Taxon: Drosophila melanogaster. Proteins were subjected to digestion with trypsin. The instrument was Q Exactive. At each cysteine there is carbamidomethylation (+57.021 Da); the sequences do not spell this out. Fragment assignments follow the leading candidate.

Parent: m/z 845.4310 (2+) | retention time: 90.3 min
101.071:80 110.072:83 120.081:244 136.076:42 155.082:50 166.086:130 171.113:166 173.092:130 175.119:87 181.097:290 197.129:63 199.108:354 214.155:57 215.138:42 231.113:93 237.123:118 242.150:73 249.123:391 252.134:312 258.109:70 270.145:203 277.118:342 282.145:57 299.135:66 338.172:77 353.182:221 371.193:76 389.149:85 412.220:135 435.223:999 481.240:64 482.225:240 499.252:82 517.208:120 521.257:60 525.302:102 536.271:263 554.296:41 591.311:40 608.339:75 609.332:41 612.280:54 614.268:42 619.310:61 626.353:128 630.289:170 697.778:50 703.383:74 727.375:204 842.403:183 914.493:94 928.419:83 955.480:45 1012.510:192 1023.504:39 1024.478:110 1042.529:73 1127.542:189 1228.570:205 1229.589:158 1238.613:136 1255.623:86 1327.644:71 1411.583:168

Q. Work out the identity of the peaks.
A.
* 166.09 = y1+
* 237.12 = y2+
* 338.17 = y3+
* 435.22 = y4+
* 536.27 = y5+
* 242.15 = b2+
* 499.25 = b4+
* 630.29 = b5+
* 928.42 = b8+
* 1255.62 = b11+
* 353.18 = b3-NH3+
* 481.24 = b4-H2O+
* 482.23 = b4-NH3+
* 612.28 = b5-H2O+
* 1024.48 = b9-NH3+
* 1238.61 = b11-NH3+
* 101.07 = a1+
* 214.16 = a2+
* 252.13 = internal-PTA-H2O
* 270.15 = internal-PTA
* 299.14 = internal-PSN
* 371.19 = internal-LQE
* 389.15 = internal-QEM
* 412.22 = internal-PSNL
* 525.30 = internal-PSNLL
* 626.35 = internal-PSNLLT
* 120.08 = immonium F

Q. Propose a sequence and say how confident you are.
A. {"QLQEMPSNLLTPTAF": 0.99}

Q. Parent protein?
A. Cytosol aminopeptidase (S-Lap1, Q9VSM6), residues 233 to 247 (other genes whose proteins hold it: 1).